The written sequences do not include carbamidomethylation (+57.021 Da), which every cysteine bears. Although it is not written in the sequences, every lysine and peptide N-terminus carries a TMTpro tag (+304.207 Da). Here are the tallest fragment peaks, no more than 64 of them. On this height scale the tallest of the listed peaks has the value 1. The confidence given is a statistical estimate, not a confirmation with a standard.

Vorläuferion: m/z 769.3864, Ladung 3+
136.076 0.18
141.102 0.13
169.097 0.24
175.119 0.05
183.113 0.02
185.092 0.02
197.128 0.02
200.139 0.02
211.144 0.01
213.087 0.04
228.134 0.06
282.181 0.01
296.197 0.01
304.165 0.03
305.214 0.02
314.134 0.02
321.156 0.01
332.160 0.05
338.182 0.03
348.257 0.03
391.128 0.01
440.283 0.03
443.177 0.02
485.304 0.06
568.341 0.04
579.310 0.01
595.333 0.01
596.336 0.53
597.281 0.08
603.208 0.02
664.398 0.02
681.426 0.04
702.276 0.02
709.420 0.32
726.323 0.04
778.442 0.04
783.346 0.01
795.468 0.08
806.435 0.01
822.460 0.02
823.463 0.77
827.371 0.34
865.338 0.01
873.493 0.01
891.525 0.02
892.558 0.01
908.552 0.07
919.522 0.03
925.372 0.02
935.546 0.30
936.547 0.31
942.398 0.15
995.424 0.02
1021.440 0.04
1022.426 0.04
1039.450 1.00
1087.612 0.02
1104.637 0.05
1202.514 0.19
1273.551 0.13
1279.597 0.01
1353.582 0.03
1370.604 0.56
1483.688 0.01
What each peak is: 136.076 = Imm-Y; 141.102 = int. PA-28; 169.097 = int. PA; 175.119 = y1; 185.092 = int. PD-28; 200.139 = int. LN-28; 211.144 = int. LP; 213.087 = int. PD; 228.134 = int. LN; 282.181 = int. LPA; 305.214 = whole tag; 314.134 = int. PDT; 321.156 = y2-17; 332.160 = int. PAY; 338.182 = y2; 391.128 = int. TEC; 440.283 = a1; 443.177 = int. PDTE; 568.341 = a2; 579.310 = b2-17; 596.336 = b2; 597.281 = y4; 603.208 = int. PDTEC; 681.426 = a3; 702.276 = int. PDTECV; 709.420 = b3; 726.323 = y5; 795.468 = a4; 806.435 = b4-17; 823.463 = b4; 827.371 = y6; 908.552 = a5; 919.522 = b5-17; 925.372 = y7-17; 936.547 = b5; 942.398 = y7; 1021.440 = y8-18; 1022.426 = y8-17; 1039.450 = y8; 1087.612 = b7-17; 1104.637 = b7; 1202.514 = y9; 1273.551 = y10; 1353.582 = y11-17; 1370.604 = y11; 1483.688 = y12
Call: YQLNLPAYPDTECVYR
Conf.: 99%
Other candidates: none in contention
Mods: only the fixed ones
Theoretical neutral mass: 2305.1374 Da
Precursor error: +0.0 ppm
Matched intensity: 90%
Cleavages seen: 13 of 15
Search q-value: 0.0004
Order not fixed by the main ion series: Y1-Q2, C13-V14

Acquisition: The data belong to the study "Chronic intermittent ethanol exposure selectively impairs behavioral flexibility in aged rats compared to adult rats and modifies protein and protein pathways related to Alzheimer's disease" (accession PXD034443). Origin (species): Rattus norvegicus. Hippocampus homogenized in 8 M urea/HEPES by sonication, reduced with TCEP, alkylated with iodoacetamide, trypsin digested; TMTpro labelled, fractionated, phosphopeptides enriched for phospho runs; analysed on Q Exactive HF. Sample conditions: material: hippocampus; time: aged (70 weeks old at start); tmt mix: ethanol gavage and water gavage rats; fraction: 2. enzyme=trypsin. MS used: Q Exactive HF.